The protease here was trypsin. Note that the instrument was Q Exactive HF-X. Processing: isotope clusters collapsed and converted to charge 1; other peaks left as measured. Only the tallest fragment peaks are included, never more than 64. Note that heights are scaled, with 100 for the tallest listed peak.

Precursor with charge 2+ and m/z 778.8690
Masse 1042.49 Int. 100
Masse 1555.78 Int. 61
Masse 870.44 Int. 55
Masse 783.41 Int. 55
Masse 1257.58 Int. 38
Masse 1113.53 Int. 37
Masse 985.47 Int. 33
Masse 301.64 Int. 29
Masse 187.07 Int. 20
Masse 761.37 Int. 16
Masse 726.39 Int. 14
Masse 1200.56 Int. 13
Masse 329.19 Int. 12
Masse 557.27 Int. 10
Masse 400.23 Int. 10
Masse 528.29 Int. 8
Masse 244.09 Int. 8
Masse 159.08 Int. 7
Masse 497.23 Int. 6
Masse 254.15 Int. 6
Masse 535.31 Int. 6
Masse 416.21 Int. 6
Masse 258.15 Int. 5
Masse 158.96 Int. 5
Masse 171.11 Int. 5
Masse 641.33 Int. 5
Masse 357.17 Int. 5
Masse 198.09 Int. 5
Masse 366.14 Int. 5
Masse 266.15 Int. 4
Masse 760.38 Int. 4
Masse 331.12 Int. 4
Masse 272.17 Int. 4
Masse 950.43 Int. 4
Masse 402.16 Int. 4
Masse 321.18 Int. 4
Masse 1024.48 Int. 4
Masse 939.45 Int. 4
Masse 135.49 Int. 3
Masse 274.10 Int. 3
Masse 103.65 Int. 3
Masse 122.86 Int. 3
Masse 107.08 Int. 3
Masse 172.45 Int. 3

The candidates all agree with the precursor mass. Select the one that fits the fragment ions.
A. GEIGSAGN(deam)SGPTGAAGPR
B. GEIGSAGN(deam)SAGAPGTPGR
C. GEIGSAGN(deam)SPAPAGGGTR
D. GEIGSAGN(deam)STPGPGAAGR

The answer is GEIGSAGN(deam)SGPTGAAGPR, option A. Matching b and y ions: 15 for A, 11 for B, 10 for C and 11 for D.

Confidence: 99%
Peak labels:
159.08	a(2)
171.11	internal IG
187.07	b(2)
244.09	internal AGN(deam)
258.15	internal IGS
272.17	y(2)
329.19	y(3)
331.12	internal SAGN(deam)
357.17	b(4)
400.23	y(4)
497.23	b(6)-H2O
528.29	y(6)
557.27	y(13)(2+)
726.39	y(8)
783.41	y(9)
870.44	y(10)
985.47	y(11)
1024.48	y(12)-H2O
1042.49	y(12)
1113.53	y(13)
1200.56	y(14)
1257.58	y(15)